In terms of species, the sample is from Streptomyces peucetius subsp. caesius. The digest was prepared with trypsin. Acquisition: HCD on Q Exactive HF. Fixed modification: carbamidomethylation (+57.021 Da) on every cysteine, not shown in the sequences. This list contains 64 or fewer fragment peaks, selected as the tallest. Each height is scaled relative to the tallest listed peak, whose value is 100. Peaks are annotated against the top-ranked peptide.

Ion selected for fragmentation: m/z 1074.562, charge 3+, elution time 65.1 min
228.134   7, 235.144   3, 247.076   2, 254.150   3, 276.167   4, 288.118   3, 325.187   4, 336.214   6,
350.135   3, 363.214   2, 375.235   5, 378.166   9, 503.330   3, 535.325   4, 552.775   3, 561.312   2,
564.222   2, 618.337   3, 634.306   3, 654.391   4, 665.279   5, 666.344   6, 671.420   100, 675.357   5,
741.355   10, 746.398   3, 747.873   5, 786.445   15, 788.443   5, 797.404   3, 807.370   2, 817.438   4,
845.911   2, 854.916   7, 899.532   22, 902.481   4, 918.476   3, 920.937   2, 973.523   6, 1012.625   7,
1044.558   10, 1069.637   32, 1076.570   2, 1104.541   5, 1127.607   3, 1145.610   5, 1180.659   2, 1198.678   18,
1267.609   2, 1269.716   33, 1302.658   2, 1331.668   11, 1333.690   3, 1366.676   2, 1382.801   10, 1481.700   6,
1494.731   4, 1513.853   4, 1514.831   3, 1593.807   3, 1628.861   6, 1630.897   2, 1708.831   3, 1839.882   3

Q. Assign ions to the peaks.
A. 276.167: y2 +TR; 375.235: y3 +V; 503.330: y4 +K; 671.420: y6 +PA; 336.214: y6(2+); 786.445: y7 +D; 899.532: y8 +I; 1012.625: y9 +I; 1069.637: y10 +G; 535.325: y10(2+); 1198.678: y11 +E; 1269.716: y12 +A; 1382.801: y13 +I; 1513.853: y14 +M; 1628.861: y15 +D; 228.134: b2 +NL; 325.187: b3 +P; 618.337: b6 +VGH; 675.357: b7 +G; 788.443: b8 +L; 902.481: b9 +N; 973.523: b10 +A; 1044.558: b11 +A; 1145.610: b12 +T; 1331.668: b14 +GE; 666.344: b14(2+); 1494.731: b15 +Y; 747.873: b15(2+); 1593.807: b16 +V; 797.404: b16(2+); 1708.831: b17 +D; 854.916: b17(2+); 1839.882: b18 +M; 654.391: y6-NH3; 1180.659: y11-H2O; 845.911: b17-H2O(2+); 1267.609: b25-NH3(2+); 247.076: internal DM; 254.150: internal PVG; 288.118: internal TGE; 350.135: internal GEY; 378.166: internal YVD; 561.312: internal PVGHGL

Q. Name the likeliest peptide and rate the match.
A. NLPVGHGLNAATGEYVDMIAEGIIDPAKVTR
Assignment confidence: 0.99
Other contenders: none